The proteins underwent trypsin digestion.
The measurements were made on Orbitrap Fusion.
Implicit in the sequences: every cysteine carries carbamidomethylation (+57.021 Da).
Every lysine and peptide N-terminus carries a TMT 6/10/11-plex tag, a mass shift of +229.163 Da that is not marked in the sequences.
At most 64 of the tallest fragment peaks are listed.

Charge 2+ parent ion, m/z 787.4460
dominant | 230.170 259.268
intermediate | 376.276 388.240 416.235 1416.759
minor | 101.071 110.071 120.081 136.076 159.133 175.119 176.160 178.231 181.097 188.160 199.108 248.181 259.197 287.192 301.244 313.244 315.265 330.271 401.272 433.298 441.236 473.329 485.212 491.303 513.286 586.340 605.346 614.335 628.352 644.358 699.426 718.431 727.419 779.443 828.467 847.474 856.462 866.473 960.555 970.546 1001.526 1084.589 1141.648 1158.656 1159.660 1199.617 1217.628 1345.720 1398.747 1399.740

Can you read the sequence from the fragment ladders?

The precursor is at m/z 787.4460, its charge is 2+, and its neutral mass is 1572.877 Da.

y series | from C-terminus | start H2O + H+ (19.018):
y1 376.276: +357.258 = K(+229.16)
y2 491.303: +115.027 = D
y3 605.346: +114.043 = N
y4 718.431: +113.085 = L/I
y5 847.474: +129.043 = E
y6 960.555: +113.081 = L/I
y8 1158.656: +198.101 = tentatively P + T, order unknown
Beyond the last y ion, up to the whole peptide (MH+): 415.23 = tentatively W, or A + D, or E + G, after taking off the terminal +229.16, order unknown

b ions, from the N-terminus, starting at a proton (1.007):
b1 287.192: +286.185 = G with the terminal +229.16
b2 416.235: +129.043 = E
b3 513.286: +97.051 = P
b4 614.335: +101.049 = T
b5 727.419: +113.084 = L/I
b6 856.462: +129.043 = E

The spectrum is assigned to GEPTLELNDK, calculated mass 1572.876 Da. Note that the steps do not separate L from I.

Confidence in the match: very high, 99%
Fragment assignments:
mz,ion
230.17,whole tag
259.20,a1
287.19,b1
376.28,y1
388.24,a2
416.24,b2
441.24,internal EPTL
491.30,y2
513.29,b3
586.34,a4
605.35,y3
614.34,b4
644.36,y9 2+
699.43,a5
718.43,y4
727.42,b5
828.47,a6
847.47,y5
856.46,b6
960.56,y6
1158.66,y8
1159.66,y8 iso1